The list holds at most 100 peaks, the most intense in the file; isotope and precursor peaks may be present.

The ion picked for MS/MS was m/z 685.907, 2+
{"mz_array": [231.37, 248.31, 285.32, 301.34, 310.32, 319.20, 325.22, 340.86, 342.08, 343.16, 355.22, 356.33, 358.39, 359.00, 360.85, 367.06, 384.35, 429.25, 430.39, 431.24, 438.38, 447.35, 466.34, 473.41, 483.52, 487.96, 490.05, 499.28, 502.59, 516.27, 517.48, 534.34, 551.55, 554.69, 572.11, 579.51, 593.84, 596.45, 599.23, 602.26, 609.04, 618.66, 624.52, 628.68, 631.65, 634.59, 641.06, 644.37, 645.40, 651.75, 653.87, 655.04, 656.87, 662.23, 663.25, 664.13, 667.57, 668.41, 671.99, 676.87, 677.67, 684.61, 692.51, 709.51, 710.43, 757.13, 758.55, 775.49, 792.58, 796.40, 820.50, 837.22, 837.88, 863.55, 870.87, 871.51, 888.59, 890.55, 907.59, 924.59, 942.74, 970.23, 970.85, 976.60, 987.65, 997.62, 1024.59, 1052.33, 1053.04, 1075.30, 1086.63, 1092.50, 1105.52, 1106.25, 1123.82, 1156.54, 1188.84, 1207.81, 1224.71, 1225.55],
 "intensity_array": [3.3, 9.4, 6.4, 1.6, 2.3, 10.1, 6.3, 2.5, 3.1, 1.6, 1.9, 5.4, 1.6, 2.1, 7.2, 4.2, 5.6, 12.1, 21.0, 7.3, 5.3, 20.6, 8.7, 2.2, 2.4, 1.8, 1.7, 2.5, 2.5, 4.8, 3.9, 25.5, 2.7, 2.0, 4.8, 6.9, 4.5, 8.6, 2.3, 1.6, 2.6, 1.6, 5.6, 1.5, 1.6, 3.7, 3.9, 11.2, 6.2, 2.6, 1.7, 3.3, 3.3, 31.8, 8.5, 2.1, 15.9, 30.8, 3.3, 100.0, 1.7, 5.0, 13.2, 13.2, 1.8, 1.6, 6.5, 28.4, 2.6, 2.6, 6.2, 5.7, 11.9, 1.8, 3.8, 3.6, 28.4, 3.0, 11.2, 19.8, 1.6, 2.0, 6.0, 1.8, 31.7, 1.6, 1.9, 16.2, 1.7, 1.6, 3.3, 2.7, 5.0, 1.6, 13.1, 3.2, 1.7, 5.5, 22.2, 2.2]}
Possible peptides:
1. GNLVVLLQSQATK, almost certain
PTMs: none; Bonds covered: 10 of 12; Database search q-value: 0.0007; Protein's organism: Serendipita vermifera; Observed mass: 1369.799 Da; Residues whose order the peaks leave open: G1-L3
Interpreted peaks: y2+ = 248.31, b3+ = 285.32, y3+ = 319.20, a4+ = 356.33, b4+ = 384.35, y4-H2O+ = 429.25, y4+ = 447.35, b5-NH3+ = 466.34, y5-H2O+ = 516.27, y5+ = 534.34, b6+ = 596.45, y6-H2O+ = 644.37, y6+ = 662.23, y6+ 13C = 663.25, p-H2O++ = 676.87, b7-NH3+ = 692.51, b7+ = 709.51, b7+ 13C = 710.43, y7-NH3+ = 758.55, y7+ = 775.49, b8-NH3+ = 820.50, y8-NH3+ = 871.51, y8+ = 888.59, b9-NH3+ = 907.59, b9+ = 924.59, y9+ = 987.65, y10+ = 1086.63, b11+ = 1123.82, b12-NH3+ = 1207.81, b12+ = 1224.71, b12+ 13C = 1225.55

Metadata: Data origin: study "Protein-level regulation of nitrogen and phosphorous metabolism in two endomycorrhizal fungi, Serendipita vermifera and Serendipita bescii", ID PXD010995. The sample is from Serendipita vermifera MAFF 305830. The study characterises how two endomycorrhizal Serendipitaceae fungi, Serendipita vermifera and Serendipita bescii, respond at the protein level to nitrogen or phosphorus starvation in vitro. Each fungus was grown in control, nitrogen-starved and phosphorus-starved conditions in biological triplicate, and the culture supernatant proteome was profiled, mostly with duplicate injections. The sample: method: 2D LC-MS/MS, LTQ Orbitrap. Enzyme: trypsin. Expect fragment mass errors of up to 0.5 m/z.